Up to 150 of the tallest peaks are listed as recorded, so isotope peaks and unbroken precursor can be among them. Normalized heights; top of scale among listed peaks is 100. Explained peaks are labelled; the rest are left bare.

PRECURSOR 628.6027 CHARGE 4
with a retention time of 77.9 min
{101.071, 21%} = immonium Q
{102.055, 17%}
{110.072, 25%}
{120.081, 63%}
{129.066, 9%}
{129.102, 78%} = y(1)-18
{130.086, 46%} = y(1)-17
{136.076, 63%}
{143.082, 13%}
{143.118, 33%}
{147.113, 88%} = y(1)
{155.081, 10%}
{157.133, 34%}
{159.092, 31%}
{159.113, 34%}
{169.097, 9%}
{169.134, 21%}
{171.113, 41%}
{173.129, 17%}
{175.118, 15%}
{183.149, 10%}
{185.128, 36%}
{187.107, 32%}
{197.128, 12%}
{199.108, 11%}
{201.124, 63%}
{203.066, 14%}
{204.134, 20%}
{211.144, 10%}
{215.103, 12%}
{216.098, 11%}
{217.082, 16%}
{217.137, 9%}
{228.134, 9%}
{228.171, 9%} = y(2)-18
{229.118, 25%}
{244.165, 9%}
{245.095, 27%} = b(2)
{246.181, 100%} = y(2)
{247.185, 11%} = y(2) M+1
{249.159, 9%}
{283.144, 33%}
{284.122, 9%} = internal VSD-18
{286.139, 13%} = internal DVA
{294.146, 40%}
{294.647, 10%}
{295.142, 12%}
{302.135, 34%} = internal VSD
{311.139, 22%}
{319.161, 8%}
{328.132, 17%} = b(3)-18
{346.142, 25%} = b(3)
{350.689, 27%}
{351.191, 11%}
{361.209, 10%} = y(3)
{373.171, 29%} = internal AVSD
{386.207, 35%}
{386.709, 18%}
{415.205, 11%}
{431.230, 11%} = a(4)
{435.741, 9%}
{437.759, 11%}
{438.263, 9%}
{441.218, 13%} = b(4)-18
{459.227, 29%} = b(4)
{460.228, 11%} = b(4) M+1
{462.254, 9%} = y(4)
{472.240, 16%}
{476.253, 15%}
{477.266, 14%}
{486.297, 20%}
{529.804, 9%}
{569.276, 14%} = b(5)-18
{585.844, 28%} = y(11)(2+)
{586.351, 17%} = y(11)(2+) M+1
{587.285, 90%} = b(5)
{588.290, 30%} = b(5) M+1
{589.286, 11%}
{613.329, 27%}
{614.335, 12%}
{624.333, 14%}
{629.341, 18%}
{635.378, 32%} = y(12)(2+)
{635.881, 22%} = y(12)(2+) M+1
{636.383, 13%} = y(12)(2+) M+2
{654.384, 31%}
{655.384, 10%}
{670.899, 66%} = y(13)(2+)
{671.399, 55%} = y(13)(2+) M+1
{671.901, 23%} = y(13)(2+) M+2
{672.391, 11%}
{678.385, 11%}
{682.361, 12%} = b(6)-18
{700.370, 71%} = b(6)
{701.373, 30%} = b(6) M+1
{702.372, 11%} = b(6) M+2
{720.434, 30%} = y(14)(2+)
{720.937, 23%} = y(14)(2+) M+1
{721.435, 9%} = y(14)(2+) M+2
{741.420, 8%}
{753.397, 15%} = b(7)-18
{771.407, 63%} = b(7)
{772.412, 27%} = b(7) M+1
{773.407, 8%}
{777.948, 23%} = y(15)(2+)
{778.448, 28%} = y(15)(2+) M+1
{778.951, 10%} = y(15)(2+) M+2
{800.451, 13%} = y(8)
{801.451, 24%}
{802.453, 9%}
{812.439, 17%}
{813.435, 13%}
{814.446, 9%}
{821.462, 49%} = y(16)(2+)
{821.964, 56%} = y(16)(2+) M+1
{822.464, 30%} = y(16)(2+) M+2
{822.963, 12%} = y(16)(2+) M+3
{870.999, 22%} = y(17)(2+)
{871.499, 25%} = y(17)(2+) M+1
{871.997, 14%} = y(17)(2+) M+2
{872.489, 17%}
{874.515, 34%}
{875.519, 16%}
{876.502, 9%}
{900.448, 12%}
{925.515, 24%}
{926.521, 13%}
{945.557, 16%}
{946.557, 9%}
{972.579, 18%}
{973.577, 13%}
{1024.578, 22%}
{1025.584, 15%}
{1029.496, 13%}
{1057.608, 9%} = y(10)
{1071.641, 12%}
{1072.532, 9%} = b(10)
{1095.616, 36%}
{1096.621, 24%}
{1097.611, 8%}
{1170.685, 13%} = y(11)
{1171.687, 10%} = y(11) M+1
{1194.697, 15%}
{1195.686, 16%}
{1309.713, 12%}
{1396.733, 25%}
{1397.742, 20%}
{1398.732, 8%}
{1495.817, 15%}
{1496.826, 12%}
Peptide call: PM(+15.99)TIQLAVSDVAVLTRPVAATDVK
Reliability: 95%
Alternatives: P(+15.99)MTIQLAVSDVAVLTRPVAATDVK [5%]
The site of the modification is ambiguous.
Modified residues: oxidation on M2 | Chemical formula: C110H191N29O35S | Precursor mass error: +1.5 ppm | Explained intensity: 48% | Backbone bonds with an ion: 18 of 23 | Observed mass: 2510.382 Da | Stretches of unproven order: P1-M2, T15-R16, P17-A20

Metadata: Species of origin: Drosophila melanogaster. The proteins were cleaved with trypsin. Instrument = Q Exactive; fragmentation = HCD.